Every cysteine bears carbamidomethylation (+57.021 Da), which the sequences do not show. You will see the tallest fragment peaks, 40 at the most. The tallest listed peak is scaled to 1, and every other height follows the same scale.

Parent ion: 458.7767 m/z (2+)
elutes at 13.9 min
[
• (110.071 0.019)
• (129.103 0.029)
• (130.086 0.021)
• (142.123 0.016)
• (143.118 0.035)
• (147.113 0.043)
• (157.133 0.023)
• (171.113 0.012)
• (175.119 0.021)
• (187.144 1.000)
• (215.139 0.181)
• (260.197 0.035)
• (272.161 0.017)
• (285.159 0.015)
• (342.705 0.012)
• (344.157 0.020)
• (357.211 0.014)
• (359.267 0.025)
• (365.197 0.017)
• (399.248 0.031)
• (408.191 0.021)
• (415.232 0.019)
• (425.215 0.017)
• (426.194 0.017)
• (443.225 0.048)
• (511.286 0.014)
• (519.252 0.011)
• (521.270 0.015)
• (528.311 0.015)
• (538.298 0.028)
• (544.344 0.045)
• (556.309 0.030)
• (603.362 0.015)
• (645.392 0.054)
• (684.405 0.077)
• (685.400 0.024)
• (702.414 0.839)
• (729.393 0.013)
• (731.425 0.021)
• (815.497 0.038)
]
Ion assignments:
129.103  y(1)-H2O
130.086  y(1)-NH3
143.118  int(LG-CO)
147.113  y(1)
171.113  int(LG)
187.144  a(2)
215.139  b(2)
260.197  y(2)
272.161  b(3)
342.705  y(7)-H2O 2+
344.157  int(GTGQ)
359.267  y(3)
399.248  y(8)-H2O 2+
544.344  y(5)
645.392  y(6)
684.405  y(7)-H2O
702.414  y(7)
815.497  y(8)
ID: TLGTGQVIK 99%
Mods: none
Monoisotopic mass: 915.5389 Da
Intensity explained: 85%
Bond coverage: 7 of 8
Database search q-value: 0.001
Observed mass: 915.539 Da
Specificity: one end was not made by the enzyme

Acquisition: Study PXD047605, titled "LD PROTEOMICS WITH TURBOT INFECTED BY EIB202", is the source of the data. The sample analysed here came from Scophthalmus maximus. Conditions of this sample: material: liver lipid droplets; time: 48 hours post-injection; treatment: PBS injection (control). Proteins were subjected to digestion with trypsin. Mass spectrometer Q Exactive HF, fragmentation HCD.